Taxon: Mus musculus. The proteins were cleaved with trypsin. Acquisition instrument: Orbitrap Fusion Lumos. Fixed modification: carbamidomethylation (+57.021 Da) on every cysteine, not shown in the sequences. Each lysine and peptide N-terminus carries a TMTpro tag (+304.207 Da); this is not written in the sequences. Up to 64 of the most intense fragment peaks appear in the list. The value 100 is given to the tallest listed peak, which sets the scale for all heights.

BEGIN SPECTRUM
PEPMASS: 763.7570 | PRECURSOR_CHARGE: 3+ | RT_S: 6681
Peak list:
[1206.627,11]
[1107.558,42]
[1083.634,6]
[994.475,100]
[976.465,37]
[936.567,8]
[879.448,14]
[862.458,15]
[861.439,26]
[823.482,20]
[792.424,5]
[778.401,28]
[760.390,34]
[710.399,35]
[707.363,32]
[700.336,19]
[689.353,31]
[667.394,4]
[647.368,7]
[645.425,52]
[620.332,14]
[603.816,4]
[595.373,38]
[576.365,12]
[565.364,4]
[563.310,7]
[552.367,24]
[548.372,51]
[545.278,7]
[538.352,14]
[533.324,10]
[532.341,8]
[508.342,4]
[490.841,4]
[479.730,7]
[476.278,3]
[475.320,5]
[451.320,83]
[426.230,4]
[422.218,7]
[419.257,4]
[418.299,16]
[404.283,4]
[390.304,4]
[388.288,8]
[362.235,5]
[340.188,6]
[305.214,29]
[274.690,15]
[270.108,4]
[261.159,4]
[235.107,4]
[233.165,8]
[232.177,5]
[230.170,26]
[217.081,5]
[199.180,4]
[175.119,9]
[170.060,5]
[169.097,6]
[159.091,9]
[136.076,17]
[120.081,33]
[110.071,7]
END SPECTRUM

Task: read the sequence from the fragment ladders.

In neutral form, the 3+ precursor at m/z 763.7570 has a mass of 2288.249 Da.

In the y series, reading runs from the C-terminus and begins at water plus a proton (19.018):
y1 451.320: +432.302 = K(+304.21)
y2 538.352: +87.032 = S
y3 595.373: +57.021 = G
y4 710.399: +115.026 = D
y5 823.482: +113.083 = L/I
y6 936.567: +113.085 = L/I
y7 1083.634: +147.067 = F
MH+ exceeds the last y ion by 1205.62, corresponding to an open gap

b ions read from the N-terminal end; the starting point is a proton (1.007):
b1 362.235: +361.228 = G with the terminal +304.21
b2 419.257: +57.022 = G
b3 476.278: +57.021 = G
b4 563.310: +87.032 = S
b5 620.332: +57.022 = G
b6 707.363: +87.031 = S
b7 778.401: +71.038 = A
b8 879.448: +101.047 = T
b9 994.475: +115.027 = D
b10 1107.558: +113.083 = L/I
b11 1206.627: +99.069 = V

Peptide matched to the spectrum: GGGSGSATDLVFLIDGSK, computed mass 2288.251 Da. Telling L from I takes more than these masses.

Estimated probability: 99%
Assignments: 120.081 [immonium F], 217.081 [internal TD], 233.165 [internal FL-28], 261.159 [internal FL], 305.214 [whole tag], 362.235 [b1], 419.257 [b2], 451.320 [y1], 476.278 [b3], 538.352 [y2], 563.310 [b4], 595.373 [y3], 620.332 [b5], 689.353 [b6-18], 707.363 [b6], 710.399 [y4], 760.390 [b7-18], 778.401 [b7], 823.482 [y5], 861.439 [b8-18], 879.448 [b8], 936.567 [y6], 976.465 [b9-18], 994.475 [b9], 1083.634 [y7], 1107.558 [b10], 1206.627 [b11]